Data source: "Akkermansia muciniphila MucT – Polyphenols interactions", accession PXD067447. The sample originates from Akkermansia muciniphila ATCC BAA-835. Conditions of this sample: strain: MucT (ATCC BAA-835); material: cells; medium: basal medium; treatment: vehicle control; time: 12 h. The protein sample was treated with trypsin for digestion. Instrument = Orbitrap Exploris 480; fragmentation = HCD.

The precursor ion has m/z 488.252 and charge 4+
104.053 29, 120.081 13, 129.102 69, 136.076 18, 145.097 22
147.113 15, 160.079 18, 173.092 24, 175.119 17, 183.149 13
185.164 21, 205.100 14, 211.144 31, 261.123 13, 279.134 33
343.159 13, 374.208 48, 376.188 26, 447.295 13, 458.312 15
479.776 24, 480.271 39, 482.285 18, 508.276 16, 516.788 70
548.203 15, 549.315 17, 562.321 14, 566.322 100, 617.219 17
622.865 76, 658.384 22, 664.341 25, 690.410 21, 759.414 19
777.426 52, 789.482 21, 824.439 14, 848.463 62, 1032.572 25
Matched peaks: 147.11 (y1 +K); 447.30 (y4 +KTA); 562.32 (y5 +D); 690.41 (y6 +K); 789.48 (y7 +V); 1032.57 (y9 +NE); 516.79 (y9^2+); 566.32 (y10^2+ +V); 622.87 (y11^2+ +L); 658.38 (y12^2+ +A); 759.41 (y14^2+ +DS); 548.20 (b5); 129.10 (y1-18); 508.28 (y9-17^2+); 617.22 (b6-18); 205.10 (a2); 145.10 (internal-TA-28); 173.09 (internal-TA); 343.16 (internal-VNE); 104.05 (immonium M)
Best hit: MTAEDSALVNEVKDKTAK
Chance of being right: 99%
Alternative assignments: n/a
Modifications: none | Elemental formula: C81H140N22O31S | Cleavages seen: 11 of 17 | Protein: Tetratricopeptide TPR_2 repeat protein (Amuc_0544, B2UP12) | Species: Akkermansia muciniphila | Precursor neutral mass: 1948.979 Da